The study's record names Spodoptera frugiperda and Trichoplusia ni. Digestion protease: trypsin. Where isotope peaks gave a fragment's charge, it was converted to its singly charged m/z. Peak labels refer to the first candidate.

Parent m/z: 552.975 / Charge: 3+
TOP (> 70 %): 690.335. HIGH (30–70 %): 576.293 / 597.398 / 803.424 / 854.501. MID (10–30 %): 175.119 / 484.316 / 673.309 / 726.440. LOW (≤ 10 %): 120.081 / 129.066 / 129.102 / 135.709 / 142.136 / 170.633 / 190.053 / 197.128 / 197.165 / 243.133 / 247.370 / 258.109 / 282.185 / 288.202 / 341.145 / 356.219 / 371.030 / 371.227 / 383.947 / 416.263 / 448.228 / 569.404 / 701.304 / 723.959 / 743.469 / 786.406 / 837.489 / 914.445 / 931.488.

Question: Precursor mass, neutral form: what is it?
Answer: 1655.903 Da [(m/z − 1.00728) × 3].

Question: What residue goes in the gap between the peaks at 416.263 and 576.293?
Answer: Taking the difference yields 160.030, in agreement with cysteine (C) with carbamidomethylation, residue mass 160.031.

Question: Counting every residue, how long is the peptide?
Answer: Peptide length = 13 residues.

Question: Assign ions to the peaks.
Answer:
175.119: y1
288.202: y2
416.263: y3
576.293: y4
690.335: y5
803.424: y6
931.488: y7
371.227: b3
484.316: b4
597.398: b5
726.440: b6
854.501: b7
673.309: y5-NH3
914.445: y7-NH3
569.404: a5
243.133: int(IE)
258.109: int(EQ)
356.219: int(IEL)

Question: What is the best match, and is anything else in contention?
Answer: KIELLEQLNC(+57.02)QIR, high, 99%

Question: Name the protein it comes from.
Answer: Protein lava lamp-like (LOC118263635, A0A9R0CWJ0, Spodoptera frugiperda), residues 371 to 383 (other genes whose proteins hold it: 2).

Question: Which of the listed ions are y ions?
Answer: y1, y2, y3, y4, y5, y6 and y7.

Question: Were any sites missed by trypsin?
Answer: Yes, 1; the enzyme did not cut after K1.